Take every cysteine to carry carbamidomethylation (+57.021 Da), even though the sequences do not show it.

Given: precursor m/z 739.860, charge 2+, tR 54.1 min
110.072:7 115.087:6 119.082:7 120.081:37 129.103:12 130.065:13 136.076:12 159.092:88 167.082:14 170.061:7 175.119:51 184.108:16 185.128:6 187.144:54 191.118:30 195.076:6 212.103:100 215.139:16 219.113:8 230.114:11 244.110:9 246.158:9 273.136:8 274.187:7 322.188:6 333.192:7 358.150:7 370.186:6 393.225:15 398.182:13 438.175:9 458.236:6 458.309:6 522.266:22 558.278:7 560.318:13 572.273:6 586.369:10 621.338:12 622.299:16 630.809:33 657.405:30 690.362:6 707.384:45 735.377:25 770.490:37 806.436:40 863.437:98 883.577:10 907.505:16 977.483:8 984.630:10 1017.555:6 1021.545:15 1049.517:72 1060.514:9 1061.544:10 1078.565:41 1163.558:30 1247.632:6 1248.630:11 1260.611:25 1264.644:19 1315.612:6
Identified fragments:
y1: 175.12
y2: 322.19
y3: 393.23
y4: 522.27
y5: 621.34
y6: 735.38
y8: 863.44
y9: 1049.52
y10: 1163.56
y11: 1260.61
y11^2+: 630.81
b2: 219.11
y11-NH3^2+: 622.30
a2: 191.12
int. PN-CO: 184.11
int. PN: 212.10
int. WG: 244.11
int. NWG: 358.15
int. PNW: 398.18
imm. F: 120.08
imm. W: 159.09
Sequence: AFPNWGANVEAFR
P(correct): 99%
Modifications: none; Chemical formula: C69H95N19O18; Matched intensity: 55%; Bond coverage: 10 of 12; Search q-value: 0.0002; Protein match: Acyl-CoA transferases/carnitine dehydratase (FRAAL4675, Q0RGR9); Protein's organism: Frankia alni; Order not fixed by the main ion series: A1-F2, G6-A7
Likely interfering peptide: TLWGNTVFTNVAR (2+, m/z 739.89): b2 215.14, y2 246.16, y5 560.32, y6 707.38, y8 907.51, y9 1021.55, y10 1078.57, y11 1264.64

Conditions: The sample originates from Frankia alni ACN14a. Recorded for this sample: strain: ACN14a. Proteins were cut into peptides with trypsin. Source instrument: Q Exactive.